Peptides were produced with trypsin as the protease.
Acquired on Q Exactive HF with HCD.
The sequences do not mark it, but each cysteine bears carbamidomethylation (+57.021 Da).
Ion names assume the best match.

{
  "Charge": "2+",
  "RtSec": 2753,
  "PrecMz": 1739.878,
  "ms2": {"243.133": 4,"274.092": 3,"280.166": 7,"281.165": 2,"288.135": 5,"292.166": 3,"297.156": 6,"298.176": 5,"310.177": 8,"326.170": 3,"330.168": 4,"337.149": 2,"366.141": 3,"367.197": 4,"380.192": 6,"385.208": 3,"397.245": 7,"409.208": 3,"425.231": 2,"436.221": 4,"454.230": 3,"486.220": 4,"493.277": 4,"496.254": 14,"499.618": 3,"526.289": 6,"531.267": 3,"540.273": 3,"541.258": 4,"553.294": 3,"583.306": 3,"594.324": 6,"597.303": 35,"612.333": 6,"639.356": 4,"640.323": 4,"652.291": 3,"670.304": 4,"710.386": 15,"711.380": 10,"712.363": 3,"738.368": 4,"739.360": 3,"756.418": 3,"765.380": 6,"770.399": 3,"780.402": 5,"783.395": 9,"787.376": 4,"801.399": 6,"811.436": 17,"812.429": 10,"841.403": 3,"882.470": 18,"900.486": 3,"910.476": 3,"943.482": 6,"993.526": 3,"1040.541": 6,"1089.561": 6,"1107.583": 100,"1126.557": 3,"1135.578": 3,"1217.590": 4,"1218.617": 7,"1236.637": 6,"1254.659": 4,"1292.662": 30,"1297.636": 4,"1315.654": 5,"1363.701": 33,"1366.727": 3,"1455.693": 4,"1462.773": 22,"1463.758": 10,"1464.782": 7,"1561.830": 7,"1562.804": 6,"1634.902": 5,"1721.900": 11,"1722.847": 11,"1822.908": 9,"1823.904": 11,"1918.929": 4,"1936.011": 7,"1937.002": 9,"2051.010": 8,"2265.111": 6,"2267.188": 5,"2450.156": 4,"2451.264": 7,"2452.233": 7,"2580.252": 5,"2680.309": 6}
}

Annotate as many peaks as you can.
- y(9), 1107.583
- y(4), 597.303
- y(12), 1363.701
- y(11), 1292.662
- y(13), 1462.773
- y(7), 882.470
- y(6), 811.436
- y(5), 710.386
- y(3), 496.254
- y(16) isotope, 1823.904
- y(16), 1822.908
- y(17) isotope, 1937.002
- b(8)-H2O, 783.395
- y(2), 310.177
- y(18), 2051.010
- y(10)-NH3, 1218.617
- internal PTVV, 397.245
- internal PTV-H2O, 280.166
- y(17), 1936.011
- y(14), 1561.830
- internal PQATIT, 612.333
- y(9)-H2O, 1089.561
- internal PQA, 297.156
- b(8), 801.399
- internal PTVVE, 526.289
- internal PTV, 298.176
- b(25)-NH3, 2580.252
- internal TW, 288.135
- b(13), 1315.654
- b(13)-H2O, 1297.636
- b(2), 243.133
- b(3), 330.168
- b(5)-H2O, 486.220
- y(2)-H2O, 292.166
- internal SPTV, 385.208
- internal PTVVEG, 583.306

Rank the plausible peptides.
  IESSSPTVVEGQTLDLTCVVAGQPQATITWYK (99%)

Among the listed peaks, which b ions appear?
b2, b3, b8 and b13.